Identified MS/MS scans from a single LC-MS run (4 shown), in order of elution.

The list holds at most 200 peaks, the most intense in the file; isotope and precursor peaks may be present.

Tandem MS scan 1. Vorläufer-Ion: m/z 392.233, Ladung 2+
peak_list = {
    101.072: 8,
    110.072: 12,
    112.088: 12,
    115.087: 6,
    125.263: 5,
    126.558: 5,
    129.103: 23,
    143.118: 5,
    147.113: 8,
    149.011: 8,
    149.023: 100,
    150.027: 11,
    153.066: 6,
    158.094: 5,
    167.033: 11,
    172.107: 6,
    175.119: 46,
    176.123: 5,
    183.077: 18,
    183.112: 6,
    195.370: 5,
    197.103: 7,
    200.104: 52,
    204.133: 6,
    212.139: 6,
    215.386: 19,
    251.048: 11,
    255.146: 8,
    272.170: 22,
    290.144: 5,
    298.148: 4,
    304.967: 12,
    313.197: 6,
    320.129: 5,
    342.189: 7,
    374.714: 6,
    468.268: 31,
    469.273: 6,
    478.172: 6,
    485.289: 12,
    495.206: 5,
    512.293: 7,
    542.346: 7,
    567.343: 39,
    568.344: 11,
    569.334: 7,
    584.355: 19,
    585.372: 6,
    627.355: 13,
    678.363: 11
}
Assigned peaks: 175.119 -> y1; 272.170 -> y2; 485.289 -> y4; 584.355 -> y5; 200.104 -> b2; 512.293 -> b5; 158.094 -> y1-NH3; 255.146 -> y2-NH3; 468.268 -> y4-NH3; 567.343 -> y5-NH3; 183.077 -> b2-NH3; 172.107 -> a2; 313.197 -> internal VGR; 101.072 -> immonium Q; 112.088 -> immonium R-NH3; 176.123 -> y1 13C; 469.273 -> y4-NH3 13C; 568.344 -> y5-NH3 13C
Peptide matches: {"AQVGRPR": "very likely, 95%"}
Monoisotopic mass: 782.4511 Da
Backbone bonds with an ion: 4 of 6
Species: Mycobacterium tuberculosis
Neutral mass: 782.451 Da

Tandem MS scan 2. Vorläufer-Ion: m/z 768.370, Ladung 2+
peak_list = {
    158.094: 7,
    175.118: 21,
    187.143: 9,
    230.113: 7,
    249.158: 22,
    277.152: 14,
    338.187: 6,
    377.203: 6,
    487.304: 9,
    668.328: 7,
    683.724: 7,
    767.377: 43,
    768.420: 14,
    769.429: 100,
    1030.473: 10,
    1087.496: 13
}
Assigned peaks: 175.118 -> y1; 1030.473 -> y10; 1087.496 -> y11; 277.152 -> b2; 158.094 -> y1-NH3; 249.158 -> a2; 230.113 -> internal TAG
Peptide matches: {"YLTAGPDTDDAAAVR": "very likely, 90%"}
Monoisotopic mass: 1534.7264 Da
Backbone bonds with an ion: 4 of 14
Neutral mass: 1534.725 Da

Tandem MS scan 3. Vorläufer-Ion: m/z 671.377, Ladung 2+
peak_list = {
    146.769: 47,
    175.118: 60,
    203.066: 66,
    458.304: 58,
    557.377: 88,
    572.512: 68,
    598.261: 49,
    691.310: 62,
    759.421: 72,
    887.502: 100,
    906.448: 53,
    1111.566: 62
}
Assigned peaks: 175.118 -> y1; 458.304 -> y4; 557.377 -> y5; 759.421 -> y7; 887.502 -> y8; 203.066 -> internal SD
Peptide matches: {"IGVNAQSDVGILR": "very likely, 90%"}
Monoisotopic mass: 1340.7412 Da
Backbone bonds with an ion: 5 of 12
Species: Mycobacterium tuberculosis
Neutral mass: 1340.739 Da

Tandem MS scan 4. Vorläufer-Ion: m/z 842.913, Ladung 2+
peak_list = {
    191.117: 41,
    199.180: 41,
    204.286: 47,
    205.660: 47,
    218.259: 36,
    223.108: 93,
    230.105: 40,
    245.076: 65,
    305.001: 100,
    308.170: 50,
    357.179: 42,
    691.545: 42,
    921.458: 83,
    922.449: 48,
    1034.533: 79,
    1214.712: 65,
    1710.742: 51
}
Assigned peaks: 223.108 -> y2; 308.170 -> b3; 921.458 -> b8; 1034.533 -> b9; 357.179 -> internal VEQ
Peptide matches: {"VHAVEQQEILDEAFG": "very likely, 90%"}
Monoisotopic mass: 1683.8104 Da
Backbone bonds with an ion: 4 of 14
Species: Mycobacterium tuberculosis
Neutral mass: 1683.811 Da

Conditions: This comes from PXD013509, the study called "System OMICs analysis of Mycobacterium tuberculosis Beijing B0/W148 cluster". The sample was prepared from Mycobacterium tuberculosis. Sample conditions: material: cells; medium: Middlebrook 7H9 with OADC; extract: whole-cell lysate, in-gel trypsin digest. Digestion protease: trypsin. Instrument for these spectra: Q Exactive.